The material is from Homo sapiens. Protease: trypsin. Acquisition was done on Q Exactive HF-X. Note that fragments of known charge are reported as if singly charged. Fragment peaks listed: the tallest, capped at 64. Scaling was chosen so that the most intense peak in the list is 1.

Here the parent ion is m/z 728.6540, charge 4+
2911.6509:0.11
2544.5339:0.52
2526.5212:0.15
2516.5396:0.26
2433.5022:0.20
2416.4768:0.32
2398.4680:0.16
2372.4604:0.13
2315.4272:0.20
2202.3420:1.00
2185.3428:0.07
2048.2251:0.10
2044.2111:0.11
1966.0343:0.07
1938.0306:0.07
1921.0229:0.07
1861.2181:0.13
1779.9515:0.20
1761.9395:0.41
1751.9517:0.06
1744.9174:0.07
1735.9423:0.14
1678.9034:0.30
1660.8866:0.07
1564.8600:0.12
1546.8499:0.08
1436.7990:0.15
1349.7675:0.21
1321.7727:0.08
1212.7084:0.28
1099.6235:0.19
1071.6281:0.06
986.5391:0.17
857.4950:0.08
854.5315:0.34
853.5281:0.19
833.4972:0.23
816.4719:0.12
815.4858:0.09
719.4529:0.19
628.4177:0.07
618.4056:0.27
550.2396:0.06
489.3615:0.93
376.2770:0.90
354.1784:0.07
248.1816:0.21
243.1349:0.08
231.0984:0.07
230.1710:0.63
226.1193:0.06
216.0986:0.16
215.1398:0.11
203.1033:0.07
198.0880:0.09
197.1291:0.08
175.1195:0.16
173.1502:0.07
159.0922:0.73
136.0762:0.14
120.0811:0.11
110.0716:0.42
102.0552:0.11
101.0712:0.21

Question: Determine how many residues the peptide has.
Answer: Peptide length = 20 residues.

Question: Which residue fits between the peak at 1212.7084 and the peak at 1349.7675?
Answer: Subtraction gives 137.0591, which matches the residue mass of histidine (H) (137.0589).

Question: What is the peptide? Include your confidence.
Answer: LEQEK[TMT6plex]ELLHSQNTWLNTELK[TMT6plex]
Posterior probability: 99%

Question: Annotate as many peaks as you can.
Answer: 376.2770 = y1, 489.3615 = y2, 618.4056 = y3, 719.4529 = y4, 833.4972 = y5, 243.1349 = b2, 857.4950 = b5, 986.5391 = b6, 1099.6235 = b7, 1212.7084 = b8, 1349.7675 = b9, 1436.7990 = b10, 1564.8600 = b11, 1678.9034 = b12, 1779.9515 = b13, 1966.0343 = b14, 815.4858 = y5-H2O, 816.4719 = y5-NH3, 1546.8499 = b11-H2O, 1660.8866 = b12-H2O, 1761.9395 = b13-H2O, 215.1398 = a2, 1071.6281 = a7, 1321.7727 = a9, 1751.9517 = a13, 1938.0306 = a14, 198.0880 = internal-SQ-H2O, 203.1033 = internal-TE-CO, 216.0986 = internal-SQ, 231.0984 = internal-TE, 101.0712 = immonium Q, 102.0552 = immonium E, 110.0716 = immonium H, 159.0922 = immonium W, 230.1710 = whole tag